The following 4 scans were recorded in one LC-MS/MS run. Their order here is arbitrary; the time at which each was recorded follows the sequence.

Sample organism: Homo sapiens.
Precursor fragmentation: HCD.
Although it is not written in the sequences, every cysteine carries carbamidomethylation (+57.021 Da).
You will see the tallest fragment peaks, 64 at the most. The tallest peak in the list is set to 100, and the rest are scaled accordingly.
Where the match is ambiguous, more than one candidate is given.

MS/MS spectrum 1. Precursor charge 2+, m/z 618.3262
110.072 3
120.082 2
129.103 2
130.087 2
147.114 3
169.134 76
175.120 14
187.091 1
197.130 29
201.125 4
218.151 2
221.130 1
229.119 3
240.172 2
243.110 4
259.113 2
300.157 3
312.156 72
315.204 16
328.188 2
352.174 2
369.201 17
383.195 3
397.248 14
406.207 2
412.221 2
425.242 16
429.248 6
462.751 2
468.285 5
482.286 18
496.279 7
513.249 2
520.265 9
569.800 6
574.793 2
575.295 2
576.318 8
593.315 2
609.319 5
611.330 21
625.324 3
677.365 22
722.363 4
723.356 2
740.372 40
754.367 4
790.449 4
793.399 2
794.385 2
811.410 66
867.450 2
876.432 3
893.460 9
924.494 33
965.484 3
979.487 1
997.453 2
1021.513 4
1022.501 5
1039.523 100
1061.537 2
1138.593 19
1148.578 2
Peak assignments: 175.120 -> y1; 369.201 -> y3; 482.286 -> y4; 611.330 -> y5; 740.372 -> y6; 811.410 -> y7; 406.207 -> y7++; 924.494 -> y8; 462.751 -> y8++; 1039.523 -> y9; 520.265 -> y9++; 1138.593 -> y10; 569.800 -> y10++; 197.130 -> b2; 312.156 -> b3; 425.242 -> b4; 496.279 -> b5; 625.324 -> b6; 754.367 -> b7; 867.450 -> b8; 1061.537 -> b10; 352.174 -> y3-NH3; 593.315 -> y5-H2O; 722.363 -> y6-H2O; 793.399 -> y7-H2O; 794.385 -> y7-NH3; 1021.513 -> y9-H2O; 1022.501 -> y9-NH3; 169.134 -> a2; 397.248 -> a4; 468.285 -> a5; 609.319 -> p-H2O++; 201.125 -> internal DL-CO; 229.119 -> internal DL; 300.157 -> internal DLA; 328.188 -> internal VDL; 110.072 -> H immonium
Match: PVDLAEELGHR
Estimated confidence: 99%
RT (min): 43.3

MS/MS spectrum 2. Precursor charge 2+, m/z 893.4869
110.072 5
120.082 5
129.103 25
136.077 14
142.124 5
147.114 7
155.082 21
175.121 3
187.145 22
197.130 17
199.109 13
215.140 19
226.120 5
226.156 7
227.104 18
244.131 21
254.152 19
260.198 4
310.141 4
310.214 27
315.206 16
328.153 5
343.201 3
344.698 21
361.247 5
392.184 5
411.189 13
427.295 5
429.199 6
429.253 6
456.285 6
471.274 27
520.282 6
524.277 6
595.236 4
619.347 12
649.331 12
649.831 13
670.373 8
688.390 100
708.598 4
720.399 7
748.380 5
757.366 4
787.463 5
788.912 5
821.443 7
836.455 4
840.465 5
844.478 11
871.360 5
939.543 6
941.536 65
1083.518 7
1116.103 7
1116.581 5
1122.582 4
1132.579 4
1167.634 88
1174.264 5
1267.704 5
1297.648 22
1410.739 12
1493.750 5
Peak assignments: 147.114 -> y1; 260.198 -> y2; 361.247 -> y3; 688.390 -> y6; 787.463 -> y7; 844.478 -> y8; 941.536 -> y9; 471.274 -> y9++; 1167.634 -> y11; 392.184 -> b3; 520.282 -> b4; 619.347 -> b5; 129.103 -> y1-H2O; 670.373 -> y6-H2O; 155.082 -> internal PG; 187.145 -> internal TI-CO; 197.130 -> internal VP; 199.109 -> internal PT; 215.140 -> internal TI; 227.104 -> internal PE; 244.131 -> internal DK; 254.152 -> internal PGV; 310.141 -> internal PTE-H2O; 328.153 -> internal PTE; 343.201 -> internal DKV; 429.199 -> internal PTET; 456.285 -> internal LDKV; 136.077 -> Y immonium
Match: YLDKVPEPGVPTETIK
Estimated confidence: 99%
RT (min): 58.5

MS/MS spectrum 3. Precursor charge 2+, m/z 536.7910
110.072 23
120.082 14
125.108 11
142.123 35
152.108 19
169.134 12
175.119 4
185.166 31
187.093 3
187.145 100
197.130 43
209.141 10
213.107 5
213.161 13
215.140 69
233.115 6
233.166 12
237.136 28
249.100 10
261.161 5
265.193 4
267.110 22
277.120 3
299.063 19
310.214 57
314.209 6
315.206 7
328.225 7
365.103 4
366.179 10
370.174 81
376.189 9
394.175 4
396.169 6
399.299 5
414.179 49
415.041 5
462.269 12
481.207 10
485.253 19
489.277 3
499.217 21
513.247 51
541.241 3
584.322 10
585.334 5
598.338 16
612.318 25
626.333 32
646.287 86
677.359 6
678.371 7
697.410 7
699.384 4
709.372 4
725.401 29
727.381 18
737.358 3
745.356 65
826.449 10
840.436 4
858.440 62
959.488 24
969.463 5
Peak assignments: 233.115 -> y2; 370.174 -> y3; 499.217 -> y4; 646.287 -> y5; 745.356 -> y6; 858.440 -> y7; 959.488 -> y8; 215.140 -> b2; 328.225 -> b3; 481.207 -> y4-H2O; 840.436 -> y7-H2O; 197.130 -> b2-H2O; 310.214 -> b3-H2O; 187.145 -> a2; 185.166 -> internal LV-CO; 209.141 -> internal HV-CO; 213.161 -> internal LV; 237.136 -> internal HV; 249.100 -> internal EH-H2O; 267.110 -> internal EH; 277.120 -> internal FE; 314.209 -> internal TLV; 366.179 -> internal EHV; 376.189 -> internal VFE; 396.169 -> internal FEH-H2O; 414.179 -> internal FEH; 489.277 -> internal LVFE; 513.247 -> internal VFEH; 110.072 -> H immonium; 120.082 -> F immonium
Match: LTLVFEHVD
Estimated confidence: 99%
RT (min): 46.8

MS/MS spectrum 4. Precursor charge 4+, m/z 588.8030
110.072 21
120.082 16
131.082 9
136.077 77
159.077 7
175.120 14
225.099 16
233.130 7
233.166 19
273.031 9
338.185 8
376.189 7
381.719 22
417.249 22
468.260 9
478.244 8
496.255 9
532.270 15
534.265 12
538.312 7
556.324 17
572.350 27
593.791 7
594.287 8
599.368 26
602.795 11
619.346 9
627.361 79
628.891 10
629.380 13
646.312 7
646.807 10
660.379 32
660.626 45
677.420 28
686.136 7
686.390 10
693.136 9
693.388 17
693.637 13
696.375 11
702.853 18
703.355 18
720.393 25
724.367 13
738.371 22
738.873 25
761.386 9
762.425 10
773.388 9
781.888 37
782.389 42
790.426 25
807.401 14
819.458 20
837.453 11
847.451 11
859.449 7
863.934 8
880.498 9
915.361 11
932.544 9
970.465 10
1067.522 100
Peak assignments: 175.120 -> y1; 417.249 -> y3; 807.401 -> y6; 970.465 -> y7; 1067.522 -> y8; 534.265 -> y8++; 602.795 -> y9++; 646.312 -> y10++; 702.853 -> y11++; 738.371 -> y12++; 781.888 -> y13++; 593.791 -> y9-H2O++; 594.287 -> y9-NH3++; 338.185 -> internal LSH; 110.072 -> H immonium; 120.082 -> F immonium; 136.077 -> Y immonium; 703.355 -> y11++ M+1; 738.873 -> y12++ M+1; 782.389 -> y13++ M+1
Match: AKRISAYSALSHPYFQDLER
Estimated confidence: 90%
RT (min): 45.4